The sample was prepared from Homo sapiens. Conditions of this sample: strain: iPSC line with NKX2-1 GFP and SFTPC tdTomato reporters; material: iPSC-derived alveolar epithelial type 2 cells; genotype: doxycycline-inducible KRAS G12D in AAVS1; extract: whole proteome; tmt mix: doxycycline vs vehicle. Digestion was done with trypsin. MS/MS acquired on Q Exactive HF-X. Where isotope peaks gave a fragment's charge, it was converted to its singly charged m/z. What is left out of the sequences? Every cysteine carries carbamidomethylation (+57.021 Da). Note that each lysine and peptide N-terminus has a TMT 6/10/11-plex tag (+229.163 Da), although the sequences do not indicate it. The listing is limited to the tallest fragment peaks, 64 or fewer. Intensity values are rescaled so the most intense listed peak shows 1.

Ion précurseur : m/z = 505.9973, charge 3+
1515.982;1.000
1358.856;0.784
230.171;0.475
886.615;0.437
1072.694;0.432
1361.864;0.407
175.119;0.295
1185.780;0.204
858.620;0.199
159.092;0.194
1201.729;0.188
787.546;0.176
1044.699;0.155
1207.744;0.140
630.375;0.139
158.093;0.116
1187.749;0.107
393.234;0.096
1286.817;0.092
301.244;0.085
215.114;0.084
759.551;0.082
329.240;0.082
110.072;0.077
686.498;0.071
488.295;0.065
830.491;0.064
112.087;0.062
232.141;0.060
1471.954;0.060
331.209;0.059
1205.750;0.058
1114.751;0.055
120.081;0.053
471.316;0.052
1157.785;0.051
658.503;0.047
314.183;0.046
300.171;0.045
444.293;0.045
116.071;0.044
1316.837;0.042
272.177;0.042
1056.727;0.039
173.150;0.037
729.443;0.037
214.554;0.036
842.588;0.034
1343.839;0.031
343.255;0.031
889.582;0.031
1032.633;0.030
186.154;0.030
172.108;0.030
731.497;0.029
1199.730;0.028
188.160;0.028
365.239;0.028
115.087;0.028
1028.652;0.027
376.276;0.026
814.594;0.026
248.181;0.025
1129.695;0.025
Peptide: VKTVWLVGR (prob. 0.99)
Calculated mass: 1514.9703 Da
Error: -0.1 ppm
Cleavages seen: 8 of 8
From protein: NADPH:adrenodoxin oxidoreductase, mitochondrial (FDXR, P22570)
Protein positions: 220-228
Taxon: Homo sapiens
Neutral mass: 1514.970 Da
Fragment annotation: 1515.982 (precursor) | 230.171 (tag ion) | 886.615 (b4) | 1072.694 (b5) | 175.119 (y1) | 1185.780 (b6) | 858.620 (a4) | 159.092 (W immonium) | 787.546 (b3) | 1044.699 (a5) | 630.375 (y5) | 158.093 (y1-17) | 1187.749 (y8) | 301.244 (a1) | 215.114 (y2-17) | 759.551 (a3) | 329.240 (b1) | 686.498 (b2) | 830.491 (y7) | 112.087 (R-17 immonium) | 232.141 (y2) | 331.209 (y3) | 1157.785 (a6) | 658.503 (a2) | 314.183 (y3-17) | 444.293 (y4) | 729.443 (y6)